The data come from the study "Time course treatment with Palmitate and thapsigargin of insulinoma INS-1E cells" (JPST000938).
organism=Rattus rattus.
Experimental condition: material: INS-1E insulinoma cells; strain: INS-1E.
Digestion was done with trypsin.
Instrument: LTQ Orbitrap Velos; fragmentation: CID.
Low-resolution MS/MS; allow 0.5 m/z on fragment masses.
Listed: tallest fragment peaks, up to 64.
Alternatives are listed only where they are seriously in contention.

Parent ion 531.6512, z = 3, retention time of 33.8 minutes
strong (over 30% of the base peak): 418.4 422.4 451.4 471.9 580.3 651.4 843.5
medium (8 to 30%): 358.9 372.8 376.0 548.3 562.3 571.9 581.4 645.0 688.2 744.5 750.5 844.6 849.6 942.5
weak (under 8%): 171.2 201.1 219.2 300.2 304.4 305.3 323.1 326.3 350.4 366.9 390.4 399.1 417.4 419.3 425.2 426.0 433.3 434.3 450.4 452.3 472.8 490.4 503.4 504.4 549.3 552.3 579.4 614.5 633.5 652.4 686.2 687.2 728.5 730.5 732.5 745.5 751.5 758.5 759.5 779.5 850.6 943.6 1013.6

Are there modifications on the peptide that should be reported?
Yes. Reportable: an iTRAQ 8-plex tag on the N-terminus and an iTRAQ 8-plex tag on K9.

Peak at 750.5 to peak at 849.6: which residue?
Observed 99.1, residue mass 99.1, matched to valine (V).

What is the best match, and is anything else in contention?
- (itraq8)-ENPVVVAEK(itraq8) | confident, 99%

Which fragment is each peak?
m/z 326.3: y3++
m/z 372.8: b4++
m/z 376.0: y4++
m/z 422.4: b5++
m/z 425.2: y5++
m/z 433.3: y1-H2O
m/z 451.4: y1
m/z 452.3: y1 13C
m/z 471.9: b6++
m/z 548.3: b2
m/z 549.3: b2 13C
m/z 562.3: y2-H2O
m/z 580.3: y2
m/z 581.4: y2 13C
m/z 633.5: y3-H2O
m/z 651.4: y3
m/z 652.4: y3 13C
m/z 732.5: y4-H2O
m/z 744.5: b4
m/z 745.5: b4 13C
m/z 750.5: y4
m/z 751.5: y4 13C
m/z 843.5: b5
m/z 844.6: b5 13C
m/z 849.6: y5
m/z 850.6: y5 13C
m/z 942.5: b6
m/z 943.6: b6 13C
m/z 1013.6: b7

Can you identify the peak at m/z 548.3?
At m/z 548.3 the ion is b2, which denotes the first 2 residues (EN), charge 1+.

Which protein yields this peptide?
AN1-type zinc finger protein 5 (Zfand5, B5DF11, Rattus norvegicus), residues 201 to 209 (shared; other genes: 1).

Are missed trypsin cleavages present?
No missed sites.

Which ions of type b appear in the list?
b2, b4, b5, b6 and b7.